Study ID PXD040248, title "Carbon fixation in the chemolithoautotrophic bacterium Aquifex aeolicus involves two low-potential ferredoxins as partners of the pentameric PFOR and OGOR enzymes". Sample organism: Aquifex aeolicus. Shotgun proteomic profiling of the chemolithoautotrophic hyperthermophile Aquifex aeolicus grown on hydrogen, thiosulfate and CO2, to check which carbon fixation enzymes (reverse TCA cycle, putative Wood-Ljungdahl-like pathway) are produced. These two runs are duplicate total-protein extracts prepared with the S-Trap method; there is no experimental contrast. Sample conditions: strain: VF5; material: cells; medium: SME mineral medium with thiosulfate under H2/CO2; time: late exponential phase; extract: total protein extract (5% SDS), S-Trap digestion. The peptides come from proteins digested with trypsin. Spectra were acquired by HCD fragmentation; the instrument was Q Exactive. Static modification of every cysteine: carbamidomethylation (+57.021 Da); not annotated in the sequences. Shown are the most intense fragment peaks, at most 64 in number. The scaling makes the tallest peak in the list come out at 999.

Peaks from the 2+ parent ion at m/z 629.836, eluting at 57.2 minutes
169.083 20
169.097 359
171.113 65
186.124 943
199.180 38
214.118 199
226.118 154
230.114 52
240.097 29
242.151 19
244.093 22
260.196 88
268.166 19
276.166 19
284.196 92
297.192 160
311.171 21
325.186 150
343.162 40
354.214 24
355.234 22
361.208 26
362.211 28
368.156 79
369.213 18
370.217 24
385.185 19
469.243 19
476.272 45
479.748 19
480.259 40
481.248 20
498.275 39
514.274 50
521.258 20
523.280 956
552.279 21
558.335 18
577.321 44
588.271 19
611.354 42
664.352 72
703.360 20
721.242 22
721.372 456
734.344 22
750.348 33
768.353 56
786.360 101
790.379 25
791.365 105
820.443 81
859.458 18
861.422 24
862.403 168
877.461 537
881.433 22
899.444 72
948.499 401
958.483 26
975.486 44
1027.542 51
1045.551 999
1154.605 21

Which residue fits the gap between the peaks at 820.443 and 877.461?
Gap: 57.018 | Match: glycine (G) | Residue mass: 57.021

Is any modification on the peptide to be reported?
Modifications to report: none.

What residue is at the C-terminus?
Lysine, K.

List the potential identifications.
* NVPAGVGSTSEIK (99%)

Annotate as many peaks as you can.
{"y2": 260.20, "y4": 476.27, "y5": 577.32, "y6": 664.35, "y7": 721.37, "y8": 820.44, "y9": 877.46, "y10": 948.50, "y11": 1045.55, "y11^2+": 523.28, "b2": 214.12, "b3": 311.17, "y7-18": 703.36, "y9-18": 859.46, "y11-18": 1027.54, "y11-18^2+": 514.27, "a2": 186.12, "internal PA": 169.10, "internal PAG": 226.12, "internal VPA": 268.17, "internal VPAG": 325.19, "internal PAGVGS": 469.24}

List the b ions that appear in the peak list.
b2 and b3.

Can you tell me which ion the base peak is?
Peak at m/z 1045.551, assigned y11: the last 11 residues (PAGVGSTSEIK), charge 1+.

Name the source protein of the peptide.
tRNA-splicing ligase RtcB (rtcB, O66450), residues 128 to 140.